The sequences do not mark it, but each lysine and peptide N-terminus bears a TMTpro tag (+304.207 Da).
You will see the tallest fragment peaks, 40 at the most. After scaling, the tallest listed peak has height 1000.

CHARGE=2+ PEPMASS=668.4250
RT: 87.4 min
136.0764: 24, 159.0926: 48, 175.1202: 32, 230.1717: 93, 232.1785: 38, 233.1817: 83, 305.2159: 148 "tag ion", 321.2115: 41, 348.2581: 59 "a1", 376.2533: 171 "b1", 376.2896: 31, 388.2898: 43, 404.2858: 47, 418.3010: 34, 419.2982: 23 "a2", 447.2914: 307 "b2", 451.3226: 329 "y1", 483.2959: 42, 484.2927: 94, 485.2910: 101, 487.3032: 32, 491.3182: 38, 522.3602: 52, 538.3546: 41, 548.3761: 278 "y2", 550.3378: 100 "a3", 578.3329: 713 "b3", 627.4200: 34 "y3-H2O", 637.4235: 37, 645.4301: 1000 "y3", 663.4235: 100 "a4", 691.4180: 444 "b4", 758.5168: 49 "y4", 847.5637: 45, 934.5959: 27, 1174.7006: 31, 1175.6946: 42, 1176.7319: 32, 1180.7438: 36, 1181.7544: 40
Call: AAMIPPK 0.98
Modifications: only the fixed ones; Molecular formula: C49[13C]14H108N10[15N]4O14S; Theoretical neutral mass: 1334.8241 Da; Precursor mass error: +8.5 ppm; Intensity explained: 76%; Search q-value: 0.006; From protein: Inactive tyrosine-protein kinase PEAK1 (Peak1, Q69Z38); Position in protein: 1105-1111; Species: Mus musculus

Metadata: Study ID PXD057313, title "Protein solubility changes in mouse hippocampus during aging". Sample organism: Mus musculus. Experimental condition: run type: fraction series; material: hippocampus; fraction: 12. Proteolytic enzyme: trypsin. Spectra from Orbitrap Exploris 480, fragmentation method HCD.